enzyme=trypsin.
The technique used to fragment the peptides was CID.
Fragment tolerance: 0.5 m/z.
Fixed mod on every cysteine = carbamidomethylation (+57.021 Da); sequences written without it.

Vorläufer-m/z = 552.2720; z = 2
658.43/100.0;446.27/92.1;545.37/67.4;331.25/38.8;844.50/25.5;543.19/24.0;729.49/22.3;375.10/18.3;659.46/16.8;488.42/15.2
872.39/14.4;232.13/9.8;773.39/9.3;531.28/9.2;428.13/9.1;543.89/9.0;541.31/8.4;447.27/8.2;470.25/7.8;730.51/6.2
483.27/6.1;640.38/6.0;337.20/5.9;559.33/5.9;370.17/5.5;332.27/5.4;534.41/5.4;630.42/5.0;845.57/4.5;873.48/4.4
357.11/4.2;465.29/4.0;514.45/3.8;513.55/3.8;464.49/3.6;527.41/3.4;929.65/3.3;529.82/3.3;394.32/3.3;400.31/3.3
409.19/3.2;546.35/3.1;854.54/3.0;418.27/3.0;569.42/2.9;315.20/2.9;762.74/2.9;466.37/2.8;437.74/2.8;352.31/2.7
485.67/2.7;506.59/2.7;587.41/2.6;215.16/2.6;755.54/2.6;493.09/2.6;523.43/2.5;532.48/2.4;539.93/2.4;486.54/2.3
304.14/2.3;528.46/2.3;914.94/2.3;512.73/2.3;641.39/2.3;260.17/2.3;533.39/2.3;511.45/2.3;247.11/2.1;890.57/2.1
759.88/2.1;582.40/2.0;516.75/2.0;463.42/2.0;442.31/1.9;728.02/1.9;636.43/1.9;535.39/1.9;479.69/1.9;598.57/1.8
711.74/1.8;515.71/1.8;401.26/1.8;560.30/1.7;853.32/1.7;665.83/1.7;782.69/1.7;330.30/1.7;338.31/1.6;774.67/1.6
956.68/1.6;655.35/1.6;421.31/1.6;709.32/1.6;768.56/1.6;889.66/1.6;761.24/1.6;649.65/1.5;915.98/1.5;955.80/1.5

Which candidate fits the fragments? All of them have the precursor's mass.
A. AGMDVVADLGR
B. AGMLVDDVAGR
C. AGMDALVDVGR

C = AGMDALVDVGR.

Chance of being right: 0.90
Identified fragments: 215.16 y2-NH3+; 232.13 a3+ or y2+; 260.17 b3+; 331.25 y3+; 357.11 b4-H2O+; 375.10 b4+; 428.13 b5-H2O+; 446.27 y4+; 447.27 y4+ isotope; 488.42 y9++; 527.41 y5-H2O+; 531.28 a6+; 541.31 b6-H2O+; 543.19 prec-H2O++; 545.37 y5+; 546.35 y5+ isotope; 559.33 b6+; 560.30 b6+ isotope; 658.43 y6+; 659.46 y6+ isotope; 729.49 y7+; 730.51 y7+ isotope; 773.39 b8+; 844.50 y8+; 845.57 y8+ isotope; 854.54 b9-H2O+; 872.39 b9+; 873.48 b9+ isotope